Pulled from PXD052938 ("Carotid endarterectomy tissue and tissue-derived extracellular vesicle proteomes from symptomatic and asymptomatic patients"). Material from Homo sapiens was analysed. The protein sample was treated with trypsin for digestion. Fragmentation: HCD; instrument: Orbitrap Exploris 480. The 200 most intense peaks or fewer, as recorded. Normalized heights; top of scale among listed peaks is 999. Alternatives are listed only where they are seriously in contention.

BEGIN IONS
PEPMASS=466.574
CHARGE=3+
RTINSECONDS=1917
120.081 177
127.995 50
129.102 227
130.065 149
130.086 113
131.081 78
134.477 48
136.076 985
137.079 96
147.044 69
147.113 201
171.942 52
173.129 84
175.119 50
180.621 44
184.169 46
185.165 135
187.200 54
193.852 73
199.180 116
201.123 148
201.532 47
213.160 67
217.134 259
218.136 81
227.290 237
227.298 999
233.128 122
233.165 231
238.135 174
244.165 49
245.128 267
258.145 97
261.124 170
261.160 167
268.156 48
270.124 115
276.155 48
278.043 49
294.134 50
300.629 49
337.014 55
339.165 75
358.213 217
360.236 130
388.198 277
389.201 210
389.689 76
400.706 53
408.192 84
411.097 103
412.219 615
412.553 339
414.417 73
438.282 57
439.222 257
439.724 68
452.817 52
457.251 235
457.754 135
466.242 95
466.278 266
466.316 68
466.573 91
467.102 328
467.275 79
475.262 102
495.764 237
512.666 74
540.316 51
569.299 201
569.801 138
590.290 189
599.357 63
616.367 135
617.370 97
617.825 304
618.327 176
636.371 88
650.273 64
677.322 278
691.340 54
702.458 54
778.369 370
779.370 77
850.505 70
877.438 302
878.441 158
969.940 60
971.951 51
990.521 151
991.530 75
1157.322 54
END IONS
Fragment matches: F immonium 120.081, y1-H2O 129.102, y1-NH3 130.086, Y immonium 136.076, Y immonium iso1 137.079, y1 147.113, int. VT-CO 173.129, y3²⁺ 180.621, int. IV-CO 185.165, int. VT 201.123, int. IV 213.160, int. PF-CO 217.134, int. PF-CO iso1 218.136, a2 233.128, int. FI-CO 233.165, y4²⁺ 238.135, int. PF 245.128, b2 261.124, int. FI 261.160, y6²⁺ 339.165, int. PFI 358.213, y3 360.236, y7²⁺ 389.689, b3 408.192, y11³⁺ 412.219, y11³⁺ iso1 412.553, y8²⁺ 439.222, y8²⁺ iso1 439.724, y4-H2O 457.251, prec³⁺ 466.573, y4 475.262, y9²⁺ 495.764, y10²⁺ 569.299, y10²⁺ iso1 569.801, y5 590.290, y11²⁺ 617.825, y11²⁺ iso1 618.327, y6 677.322, y7 778.369, y7 iso1 779.370, y8 877.438, y8 iso1 878.441, y9 990.521, y9 iso1 991.530
Leading candidate: YPFIVTSDDGRK
How sure: near certain, 99%
Not ruled out: none
Mods: none; Molecular formula: C63H96N16O20; Organism: Homo sapiens; Stretches of unproven order: G10-R11